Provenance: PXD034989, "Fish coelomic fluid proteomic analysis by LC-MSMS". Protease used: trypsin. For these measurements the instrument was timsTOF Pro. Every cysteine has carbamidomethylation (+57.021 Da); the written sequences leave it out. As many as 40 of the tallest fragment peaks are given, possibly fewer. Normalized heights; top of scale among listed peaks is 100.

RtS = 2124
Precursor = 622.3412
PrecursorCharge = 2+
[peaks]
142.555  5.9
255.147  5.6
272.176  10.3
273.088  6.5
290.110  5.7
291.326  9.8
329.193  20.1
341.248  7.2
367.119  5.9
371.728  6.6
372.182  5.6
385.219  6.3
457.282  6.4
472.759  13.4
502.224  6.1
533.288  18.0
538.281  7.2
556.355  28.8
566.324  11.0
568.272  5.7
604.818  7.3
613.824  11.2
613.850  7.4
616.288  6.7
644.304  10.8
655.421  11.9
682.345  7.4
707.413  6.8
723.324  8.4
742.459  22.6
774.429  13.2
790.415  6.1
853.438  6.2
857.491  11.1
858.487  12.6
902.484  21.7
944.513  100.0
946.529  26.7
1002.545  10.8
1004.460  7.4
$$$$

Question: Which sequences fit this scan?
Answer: {"WLSDSVVKPGR": "firm, 99%"}

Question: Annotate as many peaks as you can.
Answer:
| m/z | ion |
|---|---|
| 272.176 | a2 |
| 329.193 | y3 |
| 371.728 | y7^2+ |
| 457.282 | y4 |
| 472.759 | y9^2+ |
| 502.224 | b4 |
| 556.355 | y5 |
| 613.824 | parent-17^2+ |
| 655.421 | y6 |
| 742.459 | y7 |
| 857.491 | y8 |
| 944.513 | y9 |

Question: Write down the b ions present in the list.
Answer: b4.